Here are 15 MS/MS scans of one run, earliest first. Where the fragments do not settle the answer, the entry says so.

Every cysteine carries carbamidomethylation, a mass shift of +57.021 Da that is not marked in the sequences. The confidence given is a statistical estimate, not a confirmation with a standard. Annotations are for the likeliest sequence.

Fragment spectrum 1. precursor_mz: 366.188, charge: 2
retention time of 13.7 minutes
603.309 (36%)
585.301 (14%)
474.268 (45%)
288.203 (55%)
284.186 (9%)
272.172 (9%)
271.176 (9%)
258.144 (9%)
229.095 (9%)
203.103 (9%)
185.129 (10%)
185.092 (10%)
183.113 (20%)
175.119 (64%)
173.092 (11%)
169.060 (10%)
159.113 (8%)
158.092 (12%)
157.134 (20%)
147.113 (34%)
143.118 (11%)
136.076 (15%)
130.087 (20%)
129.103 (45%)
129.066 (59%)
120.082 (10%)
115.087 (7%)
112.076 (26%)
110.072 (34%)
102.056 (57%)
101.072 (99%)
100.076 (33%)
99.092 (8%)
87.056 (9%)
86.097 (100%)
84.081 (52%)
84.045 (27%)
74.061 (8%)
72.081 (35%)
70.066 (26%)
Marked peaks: 175.12 [y1], 288.20 [y2], 474.27 [y4], 603.31 [y5], 129.07 [b2], 158.09 [y1-NH3], 271.18 [y2-NH3], 585.30 [y5-H2O], 101.07 [a2], 84.05 [imm. E-H2O], 86.10 [imm. L/I], 102.06 [imm. E]
Hits:
* GAEGEIR 0.75

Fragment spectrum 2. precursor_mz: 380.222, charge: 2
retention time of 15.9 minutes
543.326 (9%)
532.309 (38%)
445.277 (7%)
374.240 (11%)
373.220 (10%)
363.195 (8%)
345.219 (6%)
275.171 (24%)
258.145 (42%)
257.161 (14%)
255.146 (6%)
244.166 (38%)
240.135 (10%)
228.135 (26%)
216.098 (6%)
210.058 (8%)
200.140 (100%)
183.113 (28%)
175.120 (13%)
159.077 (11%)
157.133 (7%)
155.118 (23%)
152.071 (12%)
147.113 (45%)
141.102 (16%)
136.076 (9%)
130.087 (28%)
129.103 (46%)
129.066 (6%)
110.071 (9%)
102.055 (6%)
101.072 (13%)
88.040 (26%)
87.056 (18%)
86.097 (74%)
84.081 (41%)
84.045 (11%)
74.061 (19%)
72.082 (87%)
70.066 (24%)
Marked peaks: 147.11 [y1], 275.17 [y2], 374.24 [y3], 445.28 [y4], 532.31 [y5], 228.14 [b2], 129.10 [y1-H2O], 130.09 [y1-NH3], 257.16 [y2-H2O], 258.15 [y2-NH3], 87.06 [a1], 200.14 [a2], 159.08 [internal SA], 72.08 [imm. V], 84.05 [imm. Q-NH3], 84.08 [imm. K-NH3], 86.10 [imm. L/I], 101.07 [imm. Q]
Hits:
* NISAVQK 0.90
Modified residues: none

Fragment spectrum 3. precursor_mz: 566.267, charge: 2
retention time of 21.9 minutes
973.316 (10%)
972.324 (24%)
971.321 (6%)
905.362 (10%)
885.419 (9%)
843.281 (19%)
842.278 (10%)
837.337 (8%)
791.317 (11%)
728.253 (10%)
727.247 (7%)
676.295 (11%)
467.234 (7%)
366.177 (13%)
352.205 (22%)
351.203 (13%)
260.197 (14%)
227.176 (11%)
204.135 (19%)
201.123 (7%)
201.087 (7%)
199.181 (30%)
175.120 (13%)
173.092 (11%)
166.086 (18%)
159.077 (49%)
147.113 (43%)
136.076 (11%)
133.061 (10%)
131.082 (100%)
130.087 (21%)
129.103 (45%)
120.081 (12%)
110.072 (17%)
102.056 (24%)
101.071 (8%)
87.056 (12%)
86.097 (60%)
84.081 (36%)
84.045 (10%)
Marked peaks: none
Hits: none found

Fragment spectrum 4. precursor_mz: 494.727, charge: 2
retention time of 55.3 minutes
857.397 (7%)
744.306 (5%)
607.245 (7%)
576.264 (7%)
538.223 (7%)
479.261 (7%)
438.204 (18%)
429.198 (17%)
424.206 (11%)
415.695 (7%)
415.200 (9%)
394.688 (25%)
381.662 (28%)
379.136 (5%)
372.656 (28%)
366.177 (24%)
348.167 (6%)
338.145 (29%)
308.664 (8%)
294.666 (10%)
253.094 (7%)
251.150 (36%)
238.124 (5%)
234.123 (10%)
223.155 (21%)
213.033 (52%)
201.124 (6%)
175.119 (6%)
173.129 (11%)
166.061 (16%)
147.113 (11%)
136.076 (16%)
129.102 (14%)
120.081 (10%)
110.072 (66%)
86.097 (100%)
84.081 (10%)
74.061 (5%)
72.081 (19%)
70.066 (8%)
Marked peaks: none
Hits: no reliable match

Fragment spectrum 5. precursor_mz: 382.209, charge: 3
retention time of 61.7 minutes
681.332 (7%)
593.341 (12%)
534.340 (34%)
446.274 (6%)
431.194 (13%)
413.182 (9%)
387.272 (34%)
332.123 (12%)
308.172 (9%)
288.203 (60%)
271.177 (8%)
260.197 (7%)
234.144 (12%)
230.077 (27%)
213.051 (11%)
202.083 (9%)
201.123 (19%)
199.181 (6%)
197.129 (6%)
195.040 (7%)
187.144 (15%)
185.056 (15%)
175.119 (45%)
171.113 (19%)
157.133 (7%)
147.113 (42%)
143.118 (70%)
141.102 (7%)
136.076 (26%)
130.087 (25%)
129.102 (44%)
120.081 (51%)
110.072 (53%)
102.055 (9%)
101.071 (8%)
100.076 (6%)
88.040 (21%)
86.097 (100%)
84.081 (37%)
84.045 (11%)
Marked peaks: none
Hits: unassigned

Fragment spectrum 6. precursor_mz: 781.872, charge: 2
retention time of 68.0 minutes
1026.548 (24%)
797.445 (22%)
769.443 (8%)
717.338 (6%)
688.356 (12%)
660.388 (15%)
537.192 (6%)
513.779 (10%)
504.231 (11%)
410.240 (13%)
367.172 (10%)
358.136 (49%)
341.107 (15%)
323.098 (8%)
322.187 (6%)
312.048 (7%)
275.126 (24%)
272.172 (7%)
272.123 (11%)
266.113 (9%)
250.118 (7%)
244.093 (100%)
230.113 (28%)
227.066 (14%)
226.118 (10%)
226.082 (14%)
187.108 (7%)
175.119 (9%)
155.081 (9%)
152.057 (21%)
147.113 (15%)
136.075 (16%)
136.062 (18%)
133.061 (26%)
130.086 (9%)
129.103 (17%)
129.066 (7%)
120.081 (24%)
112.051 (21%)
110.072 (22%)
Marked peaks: none
Hits: no reliable match

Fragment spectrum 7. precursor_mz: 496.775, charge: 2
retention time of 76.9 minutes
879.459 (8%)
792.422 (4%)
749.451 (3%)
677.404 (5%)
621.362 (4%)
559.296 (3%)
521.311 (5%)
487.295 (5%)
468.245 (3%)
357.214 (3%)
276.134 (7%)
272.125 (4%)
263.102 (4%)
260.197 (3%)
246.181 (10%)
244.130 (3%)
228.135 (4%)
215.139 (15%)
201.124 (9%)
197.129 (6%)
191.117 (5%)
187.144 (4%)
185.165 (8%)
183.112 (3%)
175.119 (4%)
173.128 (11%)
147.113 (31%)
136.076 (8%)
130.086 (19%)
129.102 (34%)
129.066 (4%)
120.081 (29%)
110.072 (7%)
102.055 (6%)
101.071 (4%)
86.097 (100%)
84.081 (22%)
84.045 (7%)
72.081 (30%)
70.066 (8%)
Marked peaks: 147.11 [y1], 246.18 [y2], 521.31 [y4], 677.40 [y6], 792.42 [y7], 879.46 [y8], 201.12 [b2], 129.10 [y1-H2O], 130.09 [y1-NH3], 357.21 [y3-NH3], 183.11 [b2-H2O], 173.13 [a2], 228.14 [internal QV], 272.13 [internal DGV], 276.13 [internal FQ], 72.08 [imm. V], 84.05 [imm. Q-NH3], 84.08 [imm. K-NH3], 86.10 [imm. L/I], 101.07 [imm. Q], 120.08 [imm. F]
Hits:
* ISDGVFQVK 0.95
Modified residues: none | Source protein: SRF-dependent transcription regulation-associated protein (C03H5.3, O16657) | Position in protein: 222-230

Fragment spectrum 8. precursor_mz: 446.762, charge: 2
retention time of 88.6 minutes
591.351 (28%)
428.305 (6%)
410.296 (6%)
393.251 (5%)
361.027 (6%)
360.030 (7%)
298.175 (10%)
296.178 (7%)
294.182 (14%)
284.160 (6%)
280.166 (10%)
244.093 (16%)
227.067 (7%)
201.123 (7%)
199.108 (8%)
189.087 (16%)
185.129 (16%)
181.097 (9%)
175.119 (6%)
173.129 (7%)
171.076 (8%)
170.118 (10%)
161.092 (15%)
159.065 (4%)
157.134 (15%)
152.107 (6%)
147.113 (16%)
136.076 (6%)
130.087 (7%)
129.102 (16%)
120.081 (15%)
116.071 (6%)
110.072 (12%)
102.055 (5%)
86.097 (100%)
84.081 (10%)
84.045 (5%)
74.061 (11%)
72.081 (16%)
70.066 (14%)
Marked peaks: 147.11 [y1], 294.18 [y2], 393.25 [y3], 591.35 [y5], 296.18 [y5++], 189.09 [b2], 129.10 [y1-H2O], 130.09 [y1-NH3], 171.08 [b2-H2O], 284.16 [b3-H2O], 74.06 [a1], 161.09 [a2], 173.13 [internal SI-CO], 181.10 [internal PT-H2O], 199.11 [internal PT], 201.12 [internal SI], 280.17 [internal SIP-H2O], 298.18 [internal SIP], 70.07 [imm. P], 72.08 [imm. V], 84.08 [imm. K-NH3], 86.10 [imm. L/I], 120.08 [imm. F]
Hits:
* TSIPTVFK 0.90
Modified residues: none | Source protein: TRYpsin-like protease (try-16, O62231) | Position in protein: 218-225

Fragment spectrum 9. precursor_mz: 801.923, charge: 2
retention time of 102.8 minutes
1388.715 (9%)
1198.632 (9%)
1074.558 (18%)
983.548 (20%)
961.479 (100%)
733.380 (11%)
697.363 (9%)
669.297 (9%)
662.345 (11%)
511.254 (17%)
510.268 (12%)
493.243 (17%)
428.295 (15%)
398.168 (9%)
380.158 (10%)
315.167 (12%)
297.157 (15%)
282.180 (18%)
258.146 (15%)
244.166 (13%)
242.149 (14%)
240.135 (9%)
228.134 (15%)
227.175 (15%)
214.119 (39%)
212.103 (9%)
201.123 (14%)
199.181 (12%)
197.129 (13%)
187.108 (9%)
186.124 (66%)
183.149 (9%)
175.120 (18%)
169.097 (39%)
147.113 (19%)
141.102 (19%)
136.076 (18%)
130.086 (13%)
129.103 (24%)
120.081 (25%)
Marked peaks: none
Hits: no peptide assigned

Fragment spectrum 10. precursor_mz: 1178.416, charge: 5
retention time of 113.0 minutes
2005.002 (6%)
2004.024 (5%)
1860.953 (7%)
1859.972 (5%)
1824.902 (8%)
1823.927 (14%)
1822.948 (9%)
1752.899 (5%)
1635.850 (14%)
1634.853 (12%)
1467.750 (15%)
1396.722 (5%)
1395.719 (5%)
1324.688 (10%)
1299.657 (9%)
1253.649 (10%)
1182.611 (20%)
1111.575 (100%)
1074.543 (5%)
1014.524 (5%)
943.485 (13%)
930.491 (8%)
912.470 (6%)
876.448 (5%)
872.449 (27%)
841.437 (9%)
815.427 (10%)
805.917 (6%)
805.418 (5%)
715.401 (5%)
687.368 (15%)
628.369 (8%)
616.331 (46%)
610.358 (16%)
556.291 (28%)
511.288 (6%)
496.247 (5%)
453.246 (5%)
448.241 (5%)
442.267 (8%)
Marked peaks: none
Hits: no confident match

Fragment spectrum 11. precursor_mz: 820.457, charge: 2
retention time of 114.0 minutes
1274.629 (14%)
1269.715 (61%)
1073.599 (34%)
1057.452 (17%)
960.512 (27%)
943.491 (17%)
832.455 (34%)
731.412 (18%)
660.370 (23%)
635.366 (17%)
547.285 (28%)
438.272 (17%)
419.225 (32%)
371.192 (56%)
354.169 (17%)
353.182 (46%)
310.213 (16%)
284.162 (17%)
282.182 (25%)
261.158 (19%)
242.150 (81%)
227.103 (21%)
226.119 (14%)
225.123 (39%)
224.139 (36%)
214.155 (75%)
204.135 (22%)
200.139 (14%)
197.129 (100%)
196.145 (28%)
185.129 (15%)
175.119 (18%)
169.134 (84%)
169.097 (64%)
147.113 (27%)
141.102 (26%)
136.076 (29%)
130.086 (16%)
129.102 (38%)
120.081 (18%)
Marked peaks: none
Hits: unassigned

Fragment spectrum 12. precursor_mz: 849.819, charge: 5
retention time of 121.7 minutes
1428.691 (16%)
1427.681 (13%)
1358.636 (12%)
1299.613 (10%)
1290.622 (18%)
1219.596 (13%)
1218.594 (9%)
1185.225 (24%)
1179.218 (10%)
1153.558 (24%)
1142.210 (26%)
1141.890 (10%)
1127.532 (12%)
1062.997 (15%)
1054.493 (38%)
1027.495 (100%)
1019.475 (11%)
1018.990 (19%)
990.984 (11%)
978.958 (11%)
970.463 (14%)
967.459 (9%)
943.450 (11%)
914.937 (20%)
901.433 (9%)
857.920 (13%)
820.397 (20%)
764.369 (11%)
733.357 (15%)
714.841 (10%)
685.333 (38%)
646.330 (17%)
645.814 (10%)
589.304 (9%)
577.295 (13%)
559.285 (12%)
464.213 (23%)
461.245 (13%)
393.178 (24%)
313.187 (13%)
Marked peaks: none
Hits: no reliable match

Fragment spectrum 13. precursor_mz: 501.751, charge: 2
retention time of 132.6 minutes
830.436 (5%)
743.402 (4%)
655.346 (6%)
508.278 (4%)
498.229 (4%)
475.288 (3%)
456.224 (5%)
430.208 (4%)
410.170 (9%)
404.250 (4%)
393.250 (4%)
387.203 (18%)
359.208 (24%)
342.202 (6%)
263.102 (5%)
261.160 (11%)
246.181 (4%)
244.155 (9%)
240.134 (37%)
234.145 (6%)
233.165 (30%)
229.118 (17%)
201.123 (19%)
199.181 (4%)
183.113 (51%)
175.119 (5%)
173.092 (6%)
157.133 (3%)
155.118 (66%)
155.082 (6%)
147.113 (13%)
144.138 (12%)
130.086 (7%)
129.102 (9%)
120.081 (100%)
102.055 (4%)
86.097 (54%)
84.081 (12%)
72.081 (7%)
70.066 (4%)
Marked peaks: 147.11 [y1], 246.18 [y2], 393.25 [y3], 508.28 [y4], 655.35 [y5], 129.10 [y1-H2O], 130.09 [y1-NH3], 102.06 [a1], 173.09 [a2], 410.17 [internal FFD], 72.08 [imm. V], 84.08 [imm. K-NH3], 120.08 [imm. F]
Hits:
* EAFFDFVK 0.90
Modified residues: none | Source protein: Uncharacterized protein F44E2.9 (F44E2.9, Q9GQ63) | Position in protein: 29-36

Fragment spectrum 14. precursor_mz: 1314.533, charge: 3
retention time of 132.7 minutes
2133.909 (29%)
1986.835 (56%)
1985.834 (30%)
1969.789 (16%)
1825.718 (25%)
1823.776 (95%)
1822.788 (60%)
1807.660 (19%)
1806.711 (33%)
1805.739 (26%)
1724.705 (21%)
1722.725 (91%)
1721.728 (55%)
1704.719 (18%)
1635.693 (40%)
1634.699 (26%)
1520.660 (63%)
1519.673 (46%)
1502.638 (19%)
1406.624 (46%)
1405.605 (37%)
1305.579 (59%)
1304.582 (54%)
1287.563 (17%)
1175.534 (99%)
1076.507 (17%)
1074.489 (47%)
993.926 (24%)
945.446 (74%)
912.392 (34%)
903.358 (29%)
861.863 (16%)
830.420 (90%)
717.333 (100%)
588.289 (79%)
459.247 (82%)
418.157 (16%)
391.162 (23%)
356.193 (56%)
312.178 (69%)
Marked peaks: none
Hits: no peptide assigned

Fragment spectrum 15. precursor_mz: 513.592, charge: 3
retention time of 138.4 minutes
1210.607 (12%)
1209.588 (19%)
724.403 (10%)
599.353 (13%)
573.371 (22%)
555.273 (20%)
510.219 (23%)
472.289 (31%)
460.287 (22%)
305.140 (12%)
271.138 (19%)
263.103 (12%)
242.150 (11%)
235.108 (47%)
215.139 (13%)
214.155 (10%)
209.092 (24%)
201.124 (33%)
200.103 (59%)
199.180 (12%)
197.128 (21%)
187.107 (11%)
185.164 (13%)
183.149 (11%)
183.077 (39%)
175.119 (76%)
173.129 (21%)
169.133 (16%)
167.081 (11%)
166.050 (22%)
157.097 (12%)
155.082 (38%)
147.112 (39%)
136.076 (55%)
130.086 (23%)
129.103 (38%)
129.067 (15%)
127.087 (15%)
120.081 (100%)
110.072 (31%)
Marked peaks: none
Hits: no confident match

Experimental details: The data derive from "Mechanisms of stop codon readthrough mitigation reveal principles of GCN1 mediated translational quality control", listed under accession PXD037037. Species listed for the study: Caenorhabditis elegans and Homo sapiens. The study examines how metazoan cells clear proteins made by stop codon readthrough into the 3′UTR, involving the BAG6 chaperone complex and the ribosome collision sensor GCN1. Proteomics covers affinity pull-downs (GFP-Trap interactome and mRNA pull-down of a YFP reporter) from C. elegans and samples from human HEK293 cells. Digest: trypsin. The fragmentation method was HCD, and the measurements were made on Q Exactive HF.